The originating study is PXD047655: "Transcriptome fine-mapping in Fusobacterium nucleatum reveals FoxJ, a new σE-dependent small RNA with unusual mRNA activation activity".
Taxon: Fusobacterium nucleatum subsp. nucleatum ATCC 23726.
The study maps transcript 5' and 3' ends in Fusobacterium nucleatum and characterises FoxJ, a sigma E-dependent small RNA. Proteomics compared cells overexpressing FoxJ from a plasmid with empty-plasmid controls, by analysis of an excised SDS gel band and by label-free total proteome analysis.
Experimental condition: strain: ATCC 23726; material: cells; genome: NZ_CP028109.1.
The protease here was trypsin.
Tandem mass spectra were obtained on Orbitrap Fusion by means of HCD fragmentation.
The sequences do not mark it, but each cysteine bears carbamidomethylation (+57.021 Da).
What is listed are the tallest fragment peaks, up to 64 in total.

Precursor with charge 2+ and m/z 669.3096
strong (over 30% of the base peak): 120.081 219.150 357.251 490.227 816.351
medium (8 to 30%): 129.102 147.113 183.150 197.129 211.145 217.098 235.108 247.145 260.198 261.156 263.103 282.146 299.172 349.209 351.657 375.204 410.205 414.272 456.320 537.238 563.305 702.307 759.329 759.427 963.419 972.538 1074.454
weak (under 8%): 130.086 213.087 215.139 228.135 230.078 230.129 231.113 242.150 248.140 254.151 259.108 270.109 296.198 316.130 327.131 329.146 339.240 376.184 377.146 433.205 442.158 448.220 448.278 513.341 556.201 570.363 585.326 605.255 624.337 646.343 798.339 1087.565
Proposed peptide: FVQFGGPDGGDGGK [99%]
PTMs: none
Monoisotopic mass: 1336.6048 Da
Share of listed intensity explained: 50%
Cleavages seen: 11 of 13
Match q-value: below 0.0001
Species: Fusobacterium nucleatum
Residues whose order the peaks leave open: F1-V2
Explained peaks: 120.081 -> imm. F | 129.102 -> y1-H2O | 130.086 -> y1-NH3 | 147.113 -> y1 | 213.087 -> internal PD | 219.150 -> a2 | 228.135 -> internal VQ | 230.078 -> internal DGG | 247.145 -> b2 | 261.156 -> y3 | 270.109 -> internal GPD | 327.131 -> internal GGPD | 351.657 -> y8^2 | 375.204 -> b3 | 376.184 -> y4 | 433.205 -> y5 | 442.158 -> internal PDGGD | 490.227 -> y6 | 537.238 -> y12-H2O^2 | 605.255 -> y7 | 702.307 -> y8 | 759.329 -> y9 | 798.339 -> y10-H2O | 816.351 -> y10 | 963.419 -> y11 | 1074.454 -> y12-NH3